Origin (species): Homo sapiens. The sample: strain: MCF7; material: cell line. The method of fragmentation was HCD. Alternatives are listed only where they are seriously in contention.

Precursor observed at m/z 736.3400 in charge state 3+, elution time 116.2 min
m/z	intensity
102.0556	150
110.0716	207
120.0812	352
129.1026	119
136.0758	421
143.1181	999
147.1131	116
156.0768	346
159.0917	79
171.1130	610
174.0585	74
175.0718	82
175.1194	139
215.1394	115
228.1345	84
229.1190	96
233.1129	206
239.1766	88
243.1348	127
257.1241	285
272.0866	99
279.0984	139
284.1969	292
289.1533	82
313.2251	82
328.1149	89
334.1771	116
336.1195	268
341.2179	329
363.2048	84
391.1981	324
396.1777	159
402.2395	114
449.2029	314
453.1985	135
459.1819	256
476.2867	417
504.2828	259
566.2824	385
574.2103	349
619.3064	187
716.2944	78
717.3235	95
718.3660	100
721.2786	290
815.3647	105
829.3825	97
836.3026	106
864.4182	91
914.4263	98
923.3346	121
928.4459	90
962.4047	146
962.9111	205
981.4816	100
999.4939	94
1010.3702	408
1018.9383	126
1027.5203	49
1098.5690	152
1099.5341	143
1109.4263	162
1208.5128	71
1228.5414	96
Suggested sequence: GILGYTEHQVVSSDFN[Deamidated]SDTH - very likely
PTMs: deamidation on N16 | Elemental formula: C95H139N25O36 | Error: +7.6 ppm | Share of listed intensity explained: 64% | Cleavages seen: 15 of 19 | Species: Homo sapiens | Precursor neutral mass: 2205.998 Da
Peak identities:
102.0556 → imm E
110.0716 → imm H
120.0812 → imm F
136.0758 → imm Y
143.1181 → a(2)
156.0768 → y(1)
171.1130 → b(2)
175.0718 → int(SS)
228.1345 → int(QV)
257.1241 → y(2)
279.0984 → y(5)-NH3²⁺
284.1969 → b(3)
313.2251 → a(4)
334.1771 → int(LGY)
341.2179 → b(4)
459.1819 → y(4)
476.2867 → a(5)
504.2828 → b(5)
574.2103 → y(5)
717.3235 → y(19)³⁺
721.2786 → y(6)
836.3026 → y(7)
923.3346 → y(8)
962.4047 → y(17)²⁺
962.9111 → y(17)²⁺ isotope
981.4816 → b(9)-H2O
999.4939 → b(9)
1010.3702 → y(9)
1018.9383 → y(18)²⁺
1098.5690 → b(10)
1109.4263 → y(10)
1208.5128 → y(11)